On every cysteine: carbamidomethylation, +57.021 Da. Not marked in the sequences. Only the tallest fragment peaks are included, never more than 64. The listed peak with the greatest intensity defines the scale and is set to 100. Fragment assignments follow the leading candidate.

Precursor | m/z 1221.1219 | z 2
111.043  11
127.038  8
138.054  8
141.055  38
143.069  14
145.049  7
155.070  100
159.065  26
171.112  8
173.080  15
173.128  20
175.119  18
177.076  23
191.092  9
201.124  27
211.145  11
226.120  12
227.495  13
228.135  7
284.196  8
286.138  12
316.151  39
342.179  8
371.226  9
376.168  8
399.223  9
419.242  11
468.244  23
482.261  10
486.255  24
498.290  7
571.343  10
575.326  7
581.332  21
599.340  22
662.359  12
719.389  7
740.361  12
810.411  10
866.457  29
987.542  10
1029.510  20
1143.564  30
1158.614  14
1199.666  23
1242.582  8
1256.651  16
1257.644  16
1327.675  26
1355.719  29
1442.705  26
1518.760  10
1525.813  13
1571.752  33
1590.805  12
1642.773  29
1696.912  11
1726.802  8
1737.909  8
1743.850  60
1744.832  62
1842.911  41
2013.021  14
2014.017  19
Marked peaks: 175.119 y1; 419.242 y3; 575.326 y5; 662.359 y6; 866.457 y8; 1029.510 y9; 1143.564 y10; 1256.651 y11; 1327.675 y12; 1442.705 y13; 1571.752 y14; 1642.773 y15; 1743.850 y16; 1842.911 y17; 2013.021 y19; 201.124 b2; 316.151 b3; 486.255 b5; 599.340 b6; 1726.802 y16-NH3; 468.244 b5-H2O; 581.332 b6-H2O; 173.128 a2; 571.343 a6; 171.112 int IG; 228.135 int LN; 284.196 int IGI; 286.138 int DIG; 371.226 int GIVT; 399.223 int DIGI; 1257.644 y11 iso1; 2014.017 y19 iso1
Peptide call: TVDIGIVTAEDALNYGFSGVMLR
Probability: 0.99
Precursor error: -0.6 ppm | Intensity explained: 54% | Bonds covered: 18 of 22 | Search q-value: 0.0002 | From protein: NADH dehydrogenase [ubiquinone] iron-sulfur protein 2, mitochondrial (NDUFS2, P17694) | Protein positions: 272-294 | Order taken from the database: T1-V2, G16-F17, G19-V20, M21-L22

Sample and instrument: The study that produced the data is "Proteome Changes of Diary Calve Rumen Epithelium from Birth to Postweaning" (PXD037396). Origin (species): Bos taurus. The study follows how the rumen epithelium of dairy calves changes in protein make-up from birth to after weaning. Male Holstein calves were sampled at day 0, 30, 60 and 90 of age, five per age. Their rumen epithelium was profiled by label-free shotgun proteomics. The sample: strain: Holstein; material: rumen epithelium. The digest was prepared with trypsin. Acquisition details: instrument Q Exactive HF, fragmentation HCD.